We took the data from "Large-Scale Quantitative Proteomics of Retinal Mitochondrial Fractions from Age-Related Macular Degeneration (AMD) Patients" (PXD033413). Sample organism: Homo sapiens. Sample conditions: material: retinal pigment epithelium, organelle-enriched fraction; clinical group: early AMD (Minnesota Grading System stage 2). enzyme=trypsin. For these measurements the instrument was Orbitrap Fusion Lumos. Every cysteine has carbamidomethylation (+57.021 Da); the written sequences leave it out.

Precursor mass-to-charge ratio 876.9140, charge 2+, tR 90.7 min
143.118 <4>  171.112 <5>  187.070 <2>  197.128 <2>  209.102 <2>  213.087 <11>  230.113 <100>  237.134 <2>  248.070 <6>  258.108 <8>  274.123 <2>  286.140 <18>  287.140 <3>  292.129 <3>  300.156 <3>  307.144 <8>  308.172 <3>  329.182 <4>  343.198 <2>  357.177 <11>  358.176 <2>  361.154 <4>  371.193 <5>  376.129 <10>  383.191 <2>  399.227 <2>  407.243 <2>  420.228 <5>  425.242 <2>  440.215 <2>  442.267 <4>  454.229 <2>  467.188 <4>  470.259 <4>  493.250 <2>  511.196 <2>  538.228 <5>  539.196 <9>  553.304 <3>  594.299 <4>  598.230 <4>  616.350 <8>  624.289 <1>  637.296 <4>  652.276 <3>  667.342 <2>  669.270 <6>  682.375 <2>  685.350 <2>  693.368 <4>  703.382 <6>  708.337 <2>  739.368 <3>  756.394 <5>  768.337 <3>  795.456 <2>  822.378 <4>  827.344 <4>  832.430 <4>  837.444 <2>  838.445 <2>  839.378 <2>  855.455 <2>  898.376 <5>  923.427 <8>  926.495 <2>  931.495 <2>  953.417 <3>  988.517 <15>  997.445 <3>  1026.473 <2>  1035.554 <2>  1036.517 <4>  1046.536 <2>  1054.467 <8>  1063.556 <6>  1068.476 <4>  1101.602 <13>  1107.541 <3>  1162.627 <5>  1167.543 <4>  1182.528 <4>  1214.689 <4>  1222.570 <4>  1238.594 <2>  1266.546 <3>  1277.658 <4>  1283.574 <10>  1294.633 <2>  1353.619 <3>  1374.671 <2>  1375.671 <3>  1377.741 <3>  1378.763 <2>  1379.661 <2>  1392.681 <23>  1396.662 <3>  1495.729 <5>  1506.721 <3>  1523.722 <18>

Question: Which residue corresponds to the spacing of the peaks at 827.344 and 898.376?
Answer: The difference is 71.032, which corresponds to alanine (A), residue mass 71.037.

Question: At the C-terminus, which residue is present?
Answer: Asparagine (N)

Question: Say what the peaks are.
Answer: 230.113 y2+, 361.154 y3+, 827.344 y7+, 898.376 y8+, 997.445 y9+, 1068.476 y10+, 1182.528 y11+, 1283.574 y12+, 1396.662 y13+, 171.112 b2+, 286.140 b3+, 357.177 b4+, 470.259 b5+, 685.350 b7+, 756.394 b8+, 855.455 b9+, 926.495 b10+, 1063.556 b11+, 1162.627 b12+, 1277.658 b13+, 1392.681 b14+, 1523.722 b15+, 213.087 y2-NH3+, 1266.546 y12-NH3+, 553.304 b6-H2O+, 667.342 b7-H2O+, 739.368 b8-NH3+, 837.444 b9-H2O+, 838.445 b9-NH3+, 1046.536 b11-NH3+, 1374.671 b14-H2O+, 1375.671 b14-NH3+, 143.118 a2+, 329.182 a4+, 442.267 a5+, 1495.729 a15+, 187.070 internal-AD, 209.102 internal-AH, 237.134 internal-HV, 258.108 internal-ADA, 300.156 internal-DAL, 308.172 internal-VAH, 371.193 internal-ADAL, 407.243 internal-VAHV, 467.188 internal-HVDD

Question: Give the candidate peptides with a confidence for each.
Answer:
- VADALTNAVAHVDDMPN, 0.99

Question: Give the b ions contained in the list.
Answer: b2, b3, b4, b5, b7, b8, b9, b10, b11, b12, b13, b14 and b15.

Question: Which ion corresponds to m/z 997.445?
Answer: The peak at m/z 997.445 is assigned to y9+, which represents the last 9 residues (VAHVDDMPN), charge 1+.

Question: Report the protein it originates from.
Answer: Hemoglobin subunit alpha (HBA1, P69905), residues 63 to 79.

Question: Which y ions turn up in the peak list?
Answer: y2, y3, y7, y8, y9, y10, y11, y12 and y13.